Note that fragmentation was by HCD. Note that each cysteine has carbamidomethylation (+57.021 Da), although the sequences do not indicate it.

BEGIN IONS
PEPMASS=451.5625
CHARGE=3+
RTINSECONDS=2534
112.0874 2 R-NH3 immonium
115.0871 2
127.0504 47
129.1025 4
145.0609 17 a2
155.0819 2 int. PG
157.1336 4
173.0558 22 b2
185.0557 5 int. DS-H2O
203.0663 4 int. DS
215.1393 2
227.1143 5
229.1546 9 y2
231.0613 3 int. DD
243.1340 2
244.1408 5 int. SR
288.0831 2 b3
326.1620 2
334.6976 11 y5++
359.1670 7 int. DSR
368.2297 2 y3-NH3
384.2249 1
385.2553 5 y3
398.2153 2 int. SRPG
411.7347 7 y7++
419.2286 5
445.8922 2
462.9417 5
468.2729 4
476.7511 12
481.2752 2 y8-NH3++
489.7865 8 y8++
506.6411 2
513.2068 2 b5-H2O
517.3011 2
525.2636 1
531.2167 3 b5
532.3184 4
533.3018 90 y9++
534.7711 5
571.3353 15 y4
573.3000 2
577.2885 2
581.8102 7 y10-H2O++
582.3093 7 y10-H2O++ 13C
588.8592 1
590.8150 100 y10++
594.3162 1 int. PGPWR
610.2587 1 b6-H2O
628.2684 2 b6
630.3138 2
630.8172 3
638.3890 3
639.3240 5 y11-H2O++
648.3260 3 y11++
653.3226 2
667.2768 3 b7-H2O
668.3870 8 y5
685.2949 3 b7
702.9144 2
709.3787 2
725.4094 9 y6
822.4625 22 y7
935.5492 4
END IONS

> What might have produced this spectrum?
GDDSRPGPWRPL
Confidence: 99%

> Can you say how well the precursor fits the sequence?
From the calculated m/z, 451.5617, an error of +1.8 ppm follows.

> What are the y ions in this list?
y2, y3, y4, y5, y6, y7, y8, y9, y10 and y11.

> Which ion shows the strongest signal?
mz=590.8150; ion=y10++; description=the last 10 residues (DSRPGPWRPL), charge 2+

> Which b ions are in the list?
b2, b3, b5, b6 and b7.